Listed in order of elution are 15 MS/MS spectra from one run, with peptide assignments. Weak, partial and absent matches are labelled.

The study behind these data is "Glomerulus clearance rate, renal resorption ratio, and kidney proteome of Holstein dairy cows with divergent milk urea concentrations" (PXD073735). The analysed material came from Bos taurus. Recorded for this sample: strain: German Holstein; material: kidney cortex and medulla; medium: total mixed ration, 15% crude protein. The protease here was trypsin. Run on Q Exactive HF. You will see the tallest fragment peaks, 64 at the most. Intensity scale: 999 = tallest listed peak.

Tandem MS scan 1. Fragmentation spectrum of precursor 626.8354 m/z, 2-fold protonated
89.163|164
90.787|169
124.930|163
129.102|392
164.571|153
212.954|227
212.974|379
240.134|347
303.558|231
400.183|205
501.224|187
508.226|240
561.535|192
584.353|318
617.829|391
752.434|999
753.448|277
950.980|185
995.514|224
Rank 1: EKNEPAPPSKR
Confidence in the match: strong
Assignments:
m/z 240.13: b2-H2O
m/z 501.22: b4
m/z 584.35: y5
m/z 617.83: p-H2O++
m/z 752.43: y7
m/z 995.51: y9

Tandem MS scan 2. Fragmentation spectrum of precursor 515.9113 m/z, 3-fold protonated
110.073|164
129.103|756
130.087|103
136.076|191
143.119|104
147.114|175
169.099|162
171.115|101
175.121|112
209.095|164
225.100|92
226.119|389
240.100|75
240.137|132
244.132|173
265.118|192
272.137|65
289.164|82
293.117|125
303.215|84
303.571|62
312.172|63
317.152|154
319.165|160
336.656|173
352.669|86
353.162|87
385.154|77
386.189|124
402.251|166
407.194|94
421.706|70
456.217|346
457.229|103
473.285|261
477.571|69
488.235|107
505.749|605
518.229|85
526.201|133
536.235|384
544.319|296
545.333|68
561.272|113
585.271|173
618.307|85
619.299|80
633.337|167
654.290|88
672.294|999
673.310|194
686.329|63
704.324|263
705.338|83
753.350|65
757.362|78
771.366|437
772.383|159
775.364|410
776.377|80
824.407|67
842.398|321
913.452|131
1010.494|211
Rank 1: DKYEPAAVSEHGDK
Confidence in the match: very strong
Assignments:
m/z 110.07: immonium H
m/z 129.10: y1-H2O
m/z 130.09: y1-NH3
m/z 136.08: immonium Y
m/z 143.12: int AV-CO
m/z 147.11: y1
m/z 169.10: int PA
m/z 171.12: int AV
m/z 226.12: b2-H2O
m/z 240.14: int PAA
m/z 244.13: b2
m/z 265.12: int YE-CO
m/z 293.12: int YE
m/z 317.15: b5++
m/z 319.17: y3
m/z 336.66: y6++
m/z 352.67: b6++
m/z 386.19: y7++
m/z 407.19: b3
m/z 421.71: y8++
m/z 456.22: y4
m/z 457.23: y9++
m/z 477.57: y13+++
m/z 505.75: y10++
m/z 518.23: b4-H2O
m/z 536.24: b4
m/z 561.27: y11-H2O++
m/z 585.27: y5
m/z 654.29: y6-H2O
m/z 672.29: y6
m/z 686.33: b6-H2O
m/z 704.32: b6
m/z 753.35: y7-H2O
m/z 757.36: b7-H2O
m/z 771.37: y7
m/z 775.36: b7
m/z 824.41: y8-H2O
m/z 842.40: y8
m/z 913.45: y9
m/z 1010.49: y10

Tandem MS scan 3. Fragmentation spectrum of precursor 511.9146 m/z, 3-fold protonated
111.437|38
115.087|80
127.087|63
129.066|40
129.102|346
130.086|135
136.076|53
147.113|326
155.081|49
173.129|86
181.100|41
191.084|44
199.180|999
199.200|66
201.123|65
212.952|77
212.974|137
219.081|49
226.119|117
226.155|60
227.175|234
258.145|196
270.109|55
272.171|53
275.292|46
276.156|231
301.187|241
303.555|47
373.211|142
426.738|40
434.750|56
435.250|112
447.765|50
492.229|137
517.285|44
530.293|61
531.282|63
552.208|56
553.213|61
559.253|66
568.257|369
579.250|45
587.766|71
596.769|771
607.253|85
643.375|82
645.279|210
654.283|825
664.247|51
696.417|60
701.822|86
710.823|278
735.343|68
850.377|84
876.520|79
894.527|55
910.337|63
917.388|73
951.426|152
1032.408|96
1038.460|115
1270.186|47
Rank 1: LLDGPSTDKDSEEK
Confidence in the match: very strong
Assignments:
m/z 127.09: int GP-CO
m/z 129.10: y1-H2O
m/z 130.09: y1-NH3
m/z 147.11: y1
m/z 155.08: int GP
m/z 199.18: a2
m/z 227.18: b2
m/z 258.15: y2-H2O
m/z 270.11: int DGP
m/z 276.16: y2
m/z 492.23: y4
m/z 559.25: y10-H2O++
m/z 568.26: y10++
m/z 587.77: y11-H2O++
m/z 596.77: y11++
m/z 607.25: y5
m/z 645.28: y12-H2O++
m/z 654.28: y12++
m/z 701.82: y13-H2O++
m/z 710.82: y13++
m/z 735.34: y6
m/z 850.38: y7
m/z 951.43: y8
m/z 1038.46: y9

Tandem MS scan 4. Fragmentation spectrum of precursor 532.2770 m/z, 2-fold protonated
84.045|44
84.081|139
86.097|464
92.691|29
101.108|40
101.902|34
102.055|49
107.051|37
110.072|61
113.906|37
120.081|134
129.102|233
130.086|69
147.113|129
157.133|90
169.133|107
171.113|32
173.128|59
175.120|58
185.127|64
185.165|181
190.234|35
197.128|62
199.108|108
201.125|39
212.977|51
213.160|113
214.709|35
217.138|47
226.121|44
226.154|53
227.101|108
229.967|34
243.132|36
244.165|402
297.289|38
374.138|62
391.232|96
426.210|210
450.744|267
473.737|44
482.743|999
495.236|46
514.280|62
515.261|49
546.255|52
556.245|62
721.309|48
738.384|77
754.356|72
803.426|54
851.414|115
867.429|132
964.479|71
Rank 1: VPEM[+15.9949]TVFPK
Confidence in the match: very strong
Assignments:
m/z 84.05: immonium E-H2O
m/z 84.08: immonium K-NH3
m/z 101.11: immonium K
m/z 102.06: immonium E
m/z 120.08: immonium F
m/z 129.10: y1-H2O
m/z 130.09: y1-NH3
m/z 147.11: y1
m/z 169.13: a2
m/z 197.13: b2
m/z 199.11: int PE-CO
m/z 226.15: y2-H2O
m/z 227.10: int PE
m/z 244.17: y2
m/z 374.14: int PEM[+15.9949]
m/z 391.23: y3
m/z 450.74: y8-CH4SO++
m/z 473.74: y8-H2O++
m/z 482.74: y8++
m/z 556.25: b5-H2O
m/z 738.38: y6
m/z 803.43: y7-CH4SO
m/z 867.43: y7
m/z 964.48: y8

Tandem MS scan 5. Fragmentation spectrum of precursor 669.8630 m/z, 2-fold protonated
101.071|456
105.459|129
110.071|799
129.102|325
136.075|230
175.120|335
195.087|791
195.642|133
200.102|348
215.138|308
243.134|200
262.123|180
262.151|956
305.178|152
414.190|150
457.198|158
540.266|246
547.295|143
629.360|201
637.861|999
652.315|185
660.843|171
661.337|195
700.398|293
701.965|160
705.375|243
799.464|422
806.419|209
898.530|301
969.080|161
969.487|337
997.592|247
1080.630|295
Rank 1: HGM[+15.9949]VVVSPVLER
Confidence in the match: very strong
Assignments:
m/z 110.07: immonium H
m/z 175.12: y1
m/z 195.09: b2
m/z 540.27: b5
m/z 637.86: p-CH4SO++
m/z 700.40: y6
m/z 799.46: y7
m/z 898.53: y8
m/z 997.59: y9

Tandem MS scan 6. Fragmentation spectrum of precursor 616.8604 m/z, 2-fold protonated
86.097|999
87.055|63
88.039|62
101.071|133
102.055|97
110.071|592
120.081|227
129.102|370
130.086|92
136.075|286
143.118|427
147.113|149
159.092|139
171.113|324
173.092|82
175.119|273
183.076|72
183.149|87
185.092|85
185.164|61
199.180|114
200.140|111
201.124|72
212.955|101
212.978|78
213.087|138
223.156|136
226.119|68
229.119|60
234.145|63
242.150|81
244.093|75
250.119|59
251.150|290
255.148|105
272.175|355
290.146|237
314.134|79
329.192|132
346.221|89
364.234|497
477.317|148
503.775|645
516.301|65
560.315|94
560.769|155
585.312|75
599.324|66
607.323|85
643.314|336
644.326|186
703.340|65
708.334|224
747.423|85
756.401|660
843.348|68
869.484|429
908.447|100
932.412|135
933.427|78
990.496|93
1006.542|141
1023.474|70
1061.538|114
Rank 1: ILHLLGQEGPR
Confidence in the match: very strong
Assignments:
m/z 86.10: immonium L/I
m/z 101.07: immonium Q
m/z 102.06: immonium E
m/z 110.07: immonium H
m/z 143.12: int LG-CO
m/z 171.11: int LG
m/z 175.12: y1
m/z 199.18: a2
m/z 223.16: int LH-CO
m/z 251.15: int LH
m/z 255.15: y2-NH3
m/z 272.18: y2
m/z 329.19: y3
m/z 346.22: b3-H2O
m/z 364.23: b3
m/z 477.32: b4
m/z 503.78: y9++
m/z 560.32: y10++
m/z 643.31: y6
m/z 756.40: y7
m/z 869.48: y8
m/z 1006.54: y9

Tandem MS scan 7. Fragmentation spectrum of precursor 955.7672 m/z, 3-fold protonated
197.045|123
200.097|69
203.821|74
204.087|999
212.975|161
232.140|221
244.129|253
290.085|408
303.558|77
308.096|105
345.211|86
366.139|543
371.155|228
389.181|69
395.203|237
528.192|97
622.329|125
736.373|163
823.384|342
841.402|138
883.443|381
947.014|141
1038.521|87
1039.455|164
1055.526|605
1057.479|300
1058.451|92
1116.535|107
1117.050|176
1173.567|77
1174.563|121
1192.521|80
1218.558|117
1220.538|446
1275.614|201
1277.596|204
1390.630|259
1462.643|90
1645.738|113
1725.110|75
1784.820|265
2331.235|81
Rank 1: LSTEHSSVSEYPSADGYTAFNNIYGR
Confidence in the match: strong
Assignments:
m/z 232.14: y2
m/z 371.16: int PSAD
m/z 395.20: y3
m/z 622.33: y5
m/z 736.37: y6
m/z 823.38: y15++
m/z 841.40: b8
m/z 883.44: y7
m/z 1039.46: b10-H2O
m/z 1055.53: y9
m/z 1057.48: b10
m/z 1220.54: b11
m/z 1275.61: y11
m/z 1390.63: y12

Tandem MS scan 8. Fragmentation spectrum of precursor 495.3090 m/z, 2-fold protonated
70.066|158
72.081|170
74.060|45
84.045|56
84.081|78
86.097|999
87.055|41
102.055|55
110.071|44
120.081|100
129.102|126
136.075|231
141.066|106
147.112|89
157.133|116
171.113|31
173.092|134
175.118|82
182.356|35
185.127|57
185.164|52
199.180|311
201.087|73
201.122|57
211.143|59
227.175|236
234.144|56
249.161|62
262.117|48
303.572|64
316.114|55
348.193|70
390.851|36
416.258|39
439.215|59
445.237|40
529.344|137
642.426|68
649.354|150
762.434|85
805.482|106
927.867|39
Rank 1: LAYILQIR
Confidence in the match: very strong
Assignments:
m/z 84.05: immonium Q-NH3
m/z 86.10: immonium L/I
m/z 136.08: immonium Y
m/z 157.13: a2
m/z 175.12: y1
m/z 185.13: b2
m/z 199.18: int IL-CO
m/z 227.18: int IL
m/z 348.19: b3
m/z 416.26: y3
m/z 529.34: y4
m/z 642.43: y5
m/z 805.48: y6

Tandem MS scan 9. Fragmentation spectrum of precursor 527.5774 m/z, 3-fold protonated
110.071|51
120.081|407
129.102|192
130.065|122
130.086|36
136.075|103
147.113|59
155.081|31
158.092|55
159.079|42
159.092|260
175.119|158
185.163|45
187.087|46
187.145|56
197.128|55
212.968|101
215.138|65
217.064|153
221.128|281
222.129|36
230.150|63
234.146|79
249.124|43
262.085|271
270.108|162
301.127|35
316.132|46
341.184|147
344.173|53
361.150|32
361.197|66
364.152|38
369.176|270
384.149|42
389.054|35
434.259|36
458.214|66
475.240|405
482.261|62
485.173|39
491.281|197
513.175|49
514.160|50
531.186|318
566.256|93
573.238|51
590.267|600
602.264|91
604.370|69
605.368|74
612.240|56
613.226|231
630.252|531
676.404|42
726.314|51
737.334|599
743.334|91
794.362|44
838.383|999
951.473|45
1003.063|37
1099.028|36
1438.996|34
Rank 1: M[+15.9949]NPGDVITFDNWR
Confidence in the match: very strong
Assignments:
m/z 120.08: immonium F
m/z 155.08: int PG
m/z 158.09: y1-NH3
m/z 159.09: immonium W
m/z 175.12: y1
m/z 187.15: int IT-CO
m/z 197.13: int IT-H2O
m/z 215.14: int IT
m/z 221.13: int TF-CO
m/z 249.12: int TF
m/z 262.09: b2
m/z 270.11: int PGD
m/z 301.13: int NW
m/z 344.17: y2-NH3
m/z 361.20: y2
m/z 364.15: int TFD
m/z 369.18: int PGDV
m/z 384.15: int NPGD
m/z 458.21: y3-NH3
m/z 475.24: y3
m/z 482.26: int PGDVI
m/z 513.18: b5-H2O
m/z 514.16: b5-NH3
m/z 531.19: b5
m/z 566.26: b6-CH4SO
m/z 573.24: y4-NH3
m/z 590.27: y4
m/z 612.24: b6-H2O
m/z 613.23: b6-NH3
m/z 630.25: b6
m/z 726.31: b7-NH3
m/z 737.33: y5
m/z 743.33: b7
m/z 838.38: y6
m/z 951.47: y7

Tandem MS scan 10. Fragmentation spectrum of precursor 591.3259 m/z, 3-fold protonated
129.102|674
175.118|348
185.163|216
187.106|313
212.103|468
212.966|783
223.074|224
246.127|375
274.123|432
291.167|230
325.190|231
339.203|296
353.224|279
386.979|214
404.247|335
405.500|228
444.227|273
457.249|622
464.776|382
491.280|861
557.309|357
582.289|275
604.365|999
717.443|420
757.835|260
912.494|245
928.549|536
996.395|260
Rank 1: C[+71.0371]VVALATDPNILSLSGK
Confidence in the match: very strong
Assignments:
m/z 129.10: y1-H2O
m/z 187.11: y2-NH3
m/z 212.10: int PN
m/z 246.13: a2
m/z 274.12: b2
m/z 291.17: y3
m/z 404.25: y4
m/z 444.23: b4
m/z 464.78: y9++
m/z 491.28: y5
m/z 557.31: b5
m/z 604.37: y6
m/z 717.44: y7
m/z 928.55: y9

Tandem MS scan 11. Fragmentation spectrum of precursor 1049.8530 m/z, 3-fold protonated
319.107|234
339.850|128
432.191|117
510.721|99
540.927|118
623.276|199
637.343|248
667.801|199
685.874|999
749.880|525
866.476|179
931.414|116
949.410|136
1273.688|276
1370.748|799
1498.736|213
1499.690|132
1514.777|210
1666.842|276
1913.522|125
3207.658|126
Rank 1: SPGAFDMSGVGGSLAEAVGSPPPAAAPTPTPPTR
Confidence in the match: weak
Assignments:
m/z 637.34: y13++
m/z 685.87: y14++
m/z 866.48: y8
m/z 931.41: b10-H2O
m/z 949.41: b10
m/z 1273.69: y13
m/z 1370.75: y14
m/z 1514.78: y16

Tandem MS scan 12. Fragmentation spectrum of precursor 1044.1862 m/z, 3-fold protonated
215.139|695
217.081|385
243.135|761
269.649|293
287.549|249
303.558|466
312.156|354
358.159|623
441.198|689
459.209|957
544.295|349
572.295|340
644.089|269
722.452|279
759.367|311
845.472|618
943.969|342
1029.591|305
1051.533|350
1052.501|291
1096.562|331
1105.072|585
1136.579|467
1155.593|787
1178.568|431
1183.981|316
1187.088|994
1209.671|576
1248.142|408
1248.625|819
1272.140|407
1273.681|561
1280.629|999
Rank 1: LEDTLWTGLTDTHVQM[+15.9949]PM[+15.9949]AITAENLAVK
Confidence in the match: strong
Assignments:
m/z 215.14: a2
m/z 217.08: int DT
m/z 243.14: b2
m/z 358.16: b3
m/z 441.20: b4-H2O
m/z 459.21: b4
m/z 544.30: a5
m/z 572.30: b5
m/z 845.47: y8
m/z 1029.59: y10
m/z 1051.53: y19++
m/z 1136.58: y21++
m/z 1178.57: y22-NH3++
m/z 1187.09: y22++
m/z 1273.68: y12

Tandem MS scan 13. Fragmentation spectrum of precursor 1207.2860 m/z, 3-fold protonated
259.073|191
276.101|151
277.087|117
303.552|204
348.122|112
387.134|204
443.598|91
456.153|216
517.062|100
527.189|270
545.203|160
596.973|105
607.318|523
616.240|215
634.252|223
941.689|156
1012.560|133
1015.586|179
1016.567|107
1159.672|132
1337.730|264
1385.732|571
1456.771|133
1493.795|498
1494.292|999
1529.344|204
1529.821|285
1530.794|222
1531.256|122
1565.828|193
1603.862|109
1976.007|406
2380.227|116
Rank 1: EM[+15.9949]QSAAPSEPVLFLKPSTAYAPEGSPVLVPAYTR
Confidence in the match: weak
Assignments:
m/z 259.07: b2-H2O
m/z 276.10: int M[+15.9949]Q
m/z 277.09: b2
m/z 387.13: b3-H2O
m/z 545.20: b5-H2O
m/z 607.32: y5
m/z 616.24: b6-H2O
m/z 634.25: b6
m/z 1015.59: y9
m/z 1385.73: y13
m/z 1456.77: y14
m/z 1493.80: y28++
m/z 1494.29: y28++ M+1
m/z 1529.34: y29++
m/z 1976.01: y19

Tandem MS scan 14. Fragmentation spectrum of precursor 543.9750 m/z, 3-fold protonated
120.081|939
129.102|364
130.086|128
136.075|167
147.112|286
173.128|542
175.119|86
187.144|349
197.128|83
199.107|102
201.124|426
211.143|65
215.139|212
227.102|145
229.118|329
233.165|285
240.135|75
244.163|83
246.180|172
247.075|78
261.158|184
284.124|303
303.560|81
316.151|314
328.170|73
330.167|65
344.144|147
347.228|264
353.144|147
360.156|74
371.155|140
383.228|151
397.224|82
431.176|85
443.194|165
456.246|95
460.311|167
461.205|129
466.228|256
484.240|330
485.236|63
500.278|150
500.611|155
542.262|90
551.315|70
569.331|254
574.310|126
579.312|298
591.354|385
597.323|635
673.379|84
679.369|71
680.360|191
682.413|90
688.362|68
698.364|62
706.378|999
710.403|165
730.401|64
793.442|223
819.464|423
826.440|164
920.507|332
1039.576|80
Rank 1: IPEGSILTLDMLTVK
Confidence in the match: very strong
Assignments:
m/z 129.10: y1-H2O
m/z 130.09: y1-NH3
m/z 147.11: y1
m/z 211.14: b2
m/z 246.18: y2
m/z 284.12: int PEG
m/z 330.17: int TLD
m/z 347.23: y3
m/z 360.16: int LDM
m/z 371.16: int PEGS
m/z 456.25: a5
m/z 460.31: y4
m/z 461.21: int TLDM
m/z 466.23: b5-H2O
m/z 484.24: b5
m/z 569.33: a6
m/z 579.31: b6-H2O
m/z 591.35: y5
m/z 597.32: b6
m/z 682.41: a7
m/z 688.36: y6-H2O
m/z 706.38: y6
m/z 710.40: b7
m/z 793.44: b8-H2O
m/z 819.46: y7
m/z 920.51: y8

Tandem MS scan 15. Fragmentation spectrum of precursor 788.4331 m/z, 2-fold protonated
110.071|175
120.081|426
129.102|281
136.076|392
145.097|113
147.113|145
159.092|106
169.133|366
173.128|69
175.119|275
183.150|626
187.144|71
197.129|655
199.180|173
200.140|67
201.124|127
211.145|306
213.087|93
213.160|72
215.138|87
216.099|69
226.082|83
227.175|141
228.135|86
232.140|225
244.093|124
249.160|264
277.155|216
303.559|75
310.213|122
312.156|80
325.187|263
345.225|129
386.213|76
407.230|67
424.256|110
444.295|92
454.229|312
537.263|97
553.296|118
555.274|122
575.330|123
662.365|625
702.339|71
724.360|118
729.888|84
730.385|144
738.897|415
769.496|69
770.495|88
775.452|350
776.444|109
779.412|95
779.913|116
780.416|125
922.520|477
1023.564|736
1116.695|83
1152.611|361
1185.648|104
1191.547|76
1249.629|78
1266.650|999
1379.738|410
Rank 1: VPINETFISMVIGR
Confidence in the match: very strong
Assignments:
m/z 120.08: immonium F
m/z 169.13: a2
m/z 173.13: int IS-CO
m/z 175.12: y1
m/z 183.15: int PI-CO
m/z 197.13: b2
m/z 200.14: int IN-CO
m/z 201.12: int IS
m/z 211.15: int PI
m/z 213.16: int VI
m/z 216.10: int NE-CO
m/z 226.08: int NE-H2O
m/z 228.14: int IN
m/z 232.14: y2
m/z 244.09: int NE
m/z 310.21: b3
m/z 325.19: int PIN
m/z 345.23: y3
m/z 407.23: b4-NH3
m/z 424.26: b4
m/z 444.30: y4
m/z 454.23: int PINE
m/z 553.30: b5
m/z 555.27: int PINET
m/z 575.33: y5
m/z 662.37: y6
m/z 729.89: y13-H2O++
m/z 730.39: y13-NH3++
m/z 738.90: y13++
m/z 775.45: y7
m/z 779.91: p-NH3++
m/z 780.42: p-NH3++ M+1
m/z 922.52: y8
m/z 1023.56: y9
m/z 1152.61: y10
m/z 1249.63: y11-NH3
m/z 1266.65: y11
m/z 1379.74: y12